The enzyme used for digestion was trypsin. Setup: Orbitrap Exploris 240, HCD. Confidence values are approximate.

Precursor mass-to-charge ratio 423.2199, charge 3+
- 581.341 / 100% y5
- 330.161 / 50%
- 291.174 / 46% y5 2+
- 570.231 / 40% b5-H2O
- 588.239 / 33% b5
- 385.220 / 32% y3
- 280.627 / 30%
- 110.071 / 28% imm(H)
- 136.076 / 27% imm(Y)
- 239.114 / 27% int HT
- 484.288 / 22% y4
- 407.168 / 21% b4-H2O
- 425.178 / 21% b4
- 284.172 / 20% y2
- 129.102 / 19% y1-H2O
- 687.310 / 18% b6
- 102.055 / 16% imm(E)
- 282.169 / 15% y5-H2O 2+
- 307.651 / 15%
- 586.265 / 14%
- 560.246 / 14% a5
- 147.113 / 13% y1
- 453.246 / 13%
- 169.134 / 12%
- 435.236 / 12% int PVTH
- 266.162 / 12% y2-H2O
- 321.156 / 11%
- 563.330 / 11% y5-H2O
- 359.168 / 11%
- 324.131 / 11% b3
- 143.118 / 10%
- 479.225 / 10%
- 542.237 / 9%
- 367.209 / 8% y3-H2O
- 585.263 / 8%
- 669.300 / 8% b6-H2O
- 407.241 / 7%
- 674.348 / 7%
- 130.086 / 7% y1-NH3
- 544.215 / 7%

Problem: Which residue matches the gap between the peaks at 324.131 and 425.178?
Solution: The interval measures 101.047 and matches threonine (T), residue mass 101.048.

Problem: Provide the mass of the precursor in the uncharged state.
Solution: In daltons, 1266.638, from (m/z − 1.00728) × 3.

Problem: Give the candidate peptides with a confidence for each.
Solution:
1) GEHTYVPVTHK | 99%

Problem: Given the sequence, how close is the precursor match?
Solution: The deviation from the calculated m/z of 423.2192 is +1.7 ppm.

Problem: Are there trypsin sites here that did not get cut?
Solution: The peptide contains none.

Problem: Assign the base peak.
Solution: Peak at m/z 581.341, assigned y5: the last 5 residues (PVTHK), charge 1+.

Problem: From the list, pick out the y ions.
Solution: y1, y2, y3, y4 and y5.